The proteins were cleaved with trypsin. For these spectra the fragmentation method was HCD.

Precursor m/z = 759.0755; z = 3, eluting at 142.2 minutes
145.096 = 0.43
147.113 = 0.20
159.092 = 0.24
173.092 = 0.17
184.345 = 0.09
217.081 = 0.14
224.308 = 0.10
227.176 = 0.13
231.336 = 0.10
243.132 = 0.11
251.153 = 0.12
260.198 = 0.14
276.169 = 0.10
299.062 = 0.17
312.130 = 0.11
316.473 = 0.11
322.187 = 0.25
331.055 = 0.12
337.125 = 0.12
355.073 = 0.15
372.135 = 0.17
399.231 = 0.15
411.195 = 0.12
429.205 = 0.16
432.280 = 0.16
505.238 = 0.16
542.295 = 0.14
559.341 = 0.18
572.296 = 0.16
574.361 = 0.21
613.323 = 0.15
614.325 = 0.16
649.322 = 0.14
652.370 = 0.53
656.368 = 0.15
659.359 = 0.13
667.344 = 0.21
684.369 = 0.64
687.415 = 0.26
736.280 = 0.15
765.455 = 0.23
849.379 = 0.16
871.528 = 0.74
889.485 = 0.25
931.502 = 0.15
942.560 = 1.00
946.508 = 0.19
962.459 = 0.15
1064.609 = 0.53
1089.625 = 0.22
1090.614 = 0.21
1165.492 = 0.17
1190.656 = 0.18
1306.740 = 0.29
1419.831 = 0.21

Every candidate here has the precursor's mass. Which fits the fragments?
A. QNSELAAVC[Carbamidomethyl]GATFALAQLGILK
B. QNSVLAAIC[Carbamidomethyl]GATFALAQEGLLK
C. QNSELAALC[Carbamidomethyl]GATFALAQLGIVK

(B)
Matched ions (b and y): 2 for A, 12 for B and 1 for C.

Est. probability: 99%
Peak labels: y1 = 147.11; y2 = 260.20; y5 = 559.34; y6 = 687.42; y8 = 871.53; y9 = 942.56; y10 = 1089.63; y11 = 1190.66; b4 = 429.21; b5 = 542.30; b6 = 613.32; b7 = 684.37; b3-H2O = 312.13; b4-H2O = 411.20; b7-NH3 = 667.34; a7 = 656.37